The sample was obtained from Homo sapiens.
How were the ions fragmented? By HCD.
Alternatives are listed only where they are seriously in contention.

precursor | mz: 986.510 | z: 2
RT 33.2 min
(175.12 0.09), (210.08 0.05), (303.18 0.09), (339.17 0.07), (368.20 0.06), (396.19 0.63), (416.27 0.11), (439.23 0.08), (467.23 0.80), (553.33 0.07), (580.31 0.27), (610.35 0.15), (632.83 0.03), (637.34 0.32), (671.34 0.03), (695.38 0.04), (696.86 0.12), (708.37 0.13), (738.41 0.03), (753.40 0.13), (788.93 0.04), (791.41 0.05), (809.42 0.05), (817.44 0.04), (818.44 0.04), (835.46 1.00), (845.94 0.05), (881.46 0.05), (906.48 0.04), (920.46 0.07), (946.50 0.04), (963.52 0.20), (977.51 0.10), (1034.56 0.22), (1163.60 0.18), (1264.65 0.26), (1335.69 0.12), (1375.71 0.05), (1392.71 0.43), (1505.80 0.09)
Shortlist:
#1 [Gln->pyro-Glu]-QVAGGALGATEAQPQGHLQR	99%
PTMs: cyclisation to pyroglutamate on the N-terminus | Chemical formula: C83H134N28O28 | Intensity explained: 97% | Neutral mass: 1971.005 Da
Annotation:
- y1, 175.12
- y2, 303.18
- y3, 416.27
- y4, 553.33
- y5, 610.35
- y6, 738.41
- y7, 835.46
- y8, 963.52
- y9, 1034.56
- y10, 1163.60
- y11, 1264.65
- y11(2+), 632.83
- y12, 1335.69
- y13, 1392.71
- y13(2+), 696.86
- y14, 1505.80
- y14(2+), 753.40
- y15(2+), 788.93
- y16(2+), 817.44
- y17(2+), 845.94
- y18(2+), 881.46
- b4, 339.17
- b5, 396.19
- b6, 467.23
- b7, 580.31
- b8, 637.34
- b9, 708.37
- b10, 809.42
- y7-17, 818.44
- y8-17, 946.50
- b10-18, 791.41
- b11-18, 920.46
- a5, 368.20
- a6, 439.23
- precursor-18(2+), 977.51